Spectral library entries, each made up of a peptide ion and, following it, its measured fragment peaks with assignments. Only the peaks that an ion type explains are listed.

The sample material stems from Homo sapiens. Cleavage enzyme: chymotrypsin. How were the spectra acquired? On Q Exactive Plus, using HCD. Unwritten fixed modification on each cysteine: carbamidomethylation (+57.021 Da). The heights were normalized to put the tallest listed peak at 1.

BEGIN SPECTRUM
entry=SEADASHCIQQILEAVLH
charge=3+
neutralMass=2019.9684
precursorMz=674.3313
101.071:0.180 [imm Q]
110.071:0.689 [imm H]
156.076:1.000 [y1]
189.087:0.747 [a2]
217.081:0.794 [b2]
269.160:0.523 [y2]
368.227:0.178 [y3]
439.264:0.185 [y4]
550.226:0.149 [b10²⁺]
568.308:0.261 [y5]
614.253:0.165 [b11²⁺]
681.394:0.434 [y6]
794.469:0.188 [y7]
858.295:0.141 [b8]
971.380:0.157 [b9]
1227.487:0.143 [b11]
END SPECTRUM
Probability: 0.99

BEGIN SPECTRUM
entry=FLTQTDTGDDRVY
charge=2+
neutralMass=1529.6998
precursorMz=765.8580
101.072:0.137 [imm Q]
120.081:0.794 [imm F]
136.076:0.170 [imm Y]
182.081:0.226 [y1]
212.103:0.144 [int. TQ-H2O]
215.140:0.110 [int. LT]
230.113:0.482 [int. TQ]
233.165:1.000 [a2]
261.160:0.594 [b2]
263.139:0.101 [y2-H2O]
344.198:0.104 [b3-H2O]
362.208:0.175 [b3]
437.254:0.146 [y3]
552.278:0.440 [y4]
576.253:0.118 [y10-H2O²⁺]
626.772:0.153 [y11-H2O²⁺]
627.273:0.180 [y11-NH3²⁺]
667.304:0.091 [y5]
724.325:0.345 [y6]
825.372:0.562 [y7]
940.400:0.472 [y8]
1023.434:0.076 [y9-H2O]
1041.448:0.910 [y9]
1152.484:0.149 [y10-NH3]
1169.507:0.232 [y10]
1270.557:0.517 [y11]
END SPECTRUM
Probability: 0.99

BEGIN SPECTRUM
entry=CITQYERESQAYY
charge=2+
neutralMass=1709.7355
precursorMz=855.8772
101.071:0.093 [imm Q]
133.043:0.084 [a1]
136.076:0.971 [imm Y]
182.081:0.174 [y1]
200.103:0.043 [int. QA]
207.113:0.140 [int. AY-CO]
230.113:0.081 [int. TQ]
235.107:0.127 [int. AY]
246.127:1.000 [a2]
274.122:0.376 [b2]
345.144:0.407 [y2]
357.159:0.081 [b3-H2O]
375.168:0.200 [b3]
503.223:0.058 [b4]
540.741:0.052 [b8²⁺]
575.252:0.131 [b9-H2O²⁺]
584.253:0.088 [b9²⁺]
639.284:0.268 [b10-H2O²⁺]
648.285:0.153 [b10²⁺]
675.293:0.096 [b11-NH3²⁺]
683.799:0.083 [b11²⁺]
684.302:0.091 [b11²⁺ iso1]
916.415:0.061 [y7]
1045.453:0.121 [y8]
1080.458:0.079 [b8]
1167.498:0.144 [b9]
1208.513:0.166 [y9]
1267.567:0.042 [a10]
1295.567:0.235 [b10]
1336.560:0.105 [y10]
1366.601:0.406 [b11]
1437.628:0.348 [y11]
END SPECTRUM
Probability: 0.99

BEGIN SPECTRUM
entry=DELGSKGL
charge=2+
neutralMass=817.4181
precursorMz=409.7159
102.055:0.194 [imm E]
132.102:0.174 [y1]
198.123:0.070 [int. SK-H2O]
216.135:0.192 [int. SK]
217.081:1.000 [a2]
245.076:0.855 [b2]
255.145:0.098 [int. GSK-H2O]
273.156:0.136 [int. GSK]
287.682:0.070 [y6²⁺]
317.218:0.125 [y3]
386.241:0.099 [y4-H2O]
404.249:0.139 [y4]
443.255:0.093 [y5-H2O]
461.271:0.762 [y5]
574.354:0.585 [y6]
END SPECTRUM
Probability: 0.99